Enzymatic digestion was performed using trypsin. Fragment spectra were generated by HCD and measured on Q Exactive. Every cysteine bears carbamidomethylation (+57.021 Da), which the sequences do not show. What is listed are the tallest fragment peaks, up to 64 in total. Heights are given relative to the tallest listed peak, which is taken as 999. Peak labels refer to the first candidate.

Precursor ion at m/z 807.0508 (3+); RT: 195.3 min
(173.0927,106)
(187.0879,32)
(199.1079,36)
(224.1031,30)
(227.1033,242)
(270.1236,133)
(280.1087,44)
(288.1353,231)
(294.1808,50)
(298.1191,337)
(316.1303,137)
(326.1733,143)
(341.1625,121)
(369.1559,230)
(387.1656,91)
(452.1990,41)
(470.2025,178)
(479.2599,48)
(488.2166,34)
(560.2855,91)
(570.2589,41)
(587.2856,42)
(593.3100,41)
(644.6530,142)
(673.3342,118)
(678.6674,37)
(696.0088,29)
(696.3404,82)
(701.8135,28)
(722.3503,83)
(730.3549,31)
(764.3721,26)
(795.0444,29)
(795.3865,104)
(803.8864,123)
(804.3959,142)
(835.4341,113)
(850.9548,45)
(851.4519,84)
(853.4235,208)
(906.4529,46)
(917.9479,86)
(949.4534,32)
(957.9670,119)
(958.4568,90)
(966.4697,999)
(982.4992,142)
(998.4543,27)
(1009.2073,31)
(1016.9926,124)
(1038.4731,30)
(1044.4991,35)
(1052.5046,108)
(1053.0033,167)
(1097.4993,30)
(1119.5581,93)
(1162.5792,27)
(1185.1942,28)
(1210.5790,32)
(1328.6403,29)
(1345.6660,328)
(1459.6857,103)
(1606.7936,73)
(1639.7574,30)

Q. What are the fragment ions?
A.
294.1808 → y2
479.2599 → y4
593.3100 → y5
722.3503 → y6
835.4341 → y7
982.4992 → y8
1119.5581 → y9
560.2855 → y9^2
1345.6660 → y11
673.3342 → y11^2
1459.6857 → y12
730.3549 → y12^2
1606.7936 → y13
803.8864 → y13^2
853.4235 → y14^2
917.9479 → y15^2
966.4697 → y16^2
1016.9926 → y17^2
1052.5046 → y18^2
316.1303 → b2
387.1656 → b3
488.2166 → b4
1328.6403 → y11-NH3
795.3865 → y13-NH3^2
957.9670 → y16-NH3^2
298.1191 → b2-H2O
369.1559 → b3-H2O
470.2025 → b4-H2O
288.1353 → a2
173.0927 → internal AT
199.1079 → internal TP
227.1033 → internal PE
326.1733 → internal PEV
587.2856 → internal PEVFN
1053.0033 → y18^2 13C

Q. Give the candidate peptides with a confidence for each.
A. EWATPEVFNPEHFLENGQFK
Reliability: 0.90
Not ruled out: EWATPDIFNPEHFLENGQFK (confidence 0.05)

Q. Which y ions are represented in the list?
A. y2, y4, y5, y6, y7, y8, y9, y11, y12, y13, y14, y15, y16, y17 and y18.

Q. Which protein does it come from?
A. Cytochrome P450 2J5 (Cyp2j5, O54749), residues 413 to 432.

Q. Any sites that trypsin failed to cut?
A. None were missed.

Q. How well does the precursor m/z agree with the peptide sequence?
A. The theoretical m/z is 807.0500, which gives an error of +1.0 ppm.